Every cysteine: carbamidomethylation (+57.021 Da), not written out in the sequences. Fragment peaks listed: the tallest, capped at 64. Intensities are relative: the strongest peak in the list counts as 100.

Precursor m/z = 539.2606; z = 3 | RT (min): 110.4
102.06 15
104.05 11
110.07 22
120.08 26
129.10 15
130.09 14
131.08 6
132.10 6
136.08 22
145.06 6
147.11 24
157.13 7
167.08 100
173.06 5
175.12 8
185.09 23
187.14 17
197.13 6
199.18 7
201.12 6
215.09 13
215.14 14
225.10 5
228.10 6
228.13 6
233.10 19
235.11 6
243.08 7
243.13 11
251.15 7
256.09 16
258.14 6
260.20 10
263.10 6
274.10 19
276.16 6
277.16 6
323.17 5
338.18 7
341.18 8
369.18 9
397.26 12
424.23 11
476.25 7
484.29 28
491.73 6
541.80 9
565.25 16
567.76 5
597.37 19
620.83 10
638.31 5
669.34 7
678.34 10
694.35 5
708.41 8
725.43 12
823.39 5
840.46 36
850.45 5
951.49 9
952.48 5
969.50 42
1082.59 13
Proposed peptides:
1. EMN[+0.9840]GTLEDQLSHLK (confident)
Modified residues: deamidation on N3; Molecular formula: C67H110N18O26S; Calculated monoisotopic mass: 1614.7559 Da; Share of listed intensity explained: 59%; Protein match: Alpha-actinin-4 (ACTN4, O43707); Protein positions: 678-691; Neutral mass: 1614.760 Da; Order not fixed by the main ion series: E1-M2, G4-T5
Fragment annotation: 102.06 (a1); 104.05 (immonium M); 110.07 (immonium H); 129.10 (y1-H2O); 130.09 (y1-NH3); 145.06 (int N[+0.9840]G-CO); 147.11 (y1); 173.06 (int N[+0.9840]G); 187.14 (int TL-CO); 197.13 (int TL-H2O); 201.12 (int LS); 215.14 (int TL); 225.10 (int SH); 233.10 (a2); 243.08 (b2-H2O); 243.13 (int LE); 251.15 (int HL); 256.09 (int N[+0.9840]GT-H2O); 260.20 (y2); 274.10 (int N[+0.9840]GT); 338.18 (int LSH); 397.26 (y3); 476.25 (y8-H2O 2+); 484.29 (y4); 541.80 (y9 2+); 597.37 (y5); 620.83 (y11 2+); 669.34 (y12-H2O 2+); 678.34 (y12 2+); 708.41 (y6-NH3); 725.43 (y6); 840.46 (y7); 951.49 (y8-H2O); 952.48 (y8-NH3); 969.50 (y8); 1082.59 (y9)

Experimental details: organism=Homo sapiens. Experimental condition: material: stimulated saliva; extract: LysC and trypsin digest; method: nano-LC C18 reversed phase, Q Exactive HF, top12 DDA HCD. Peptides were fragmented with HCD.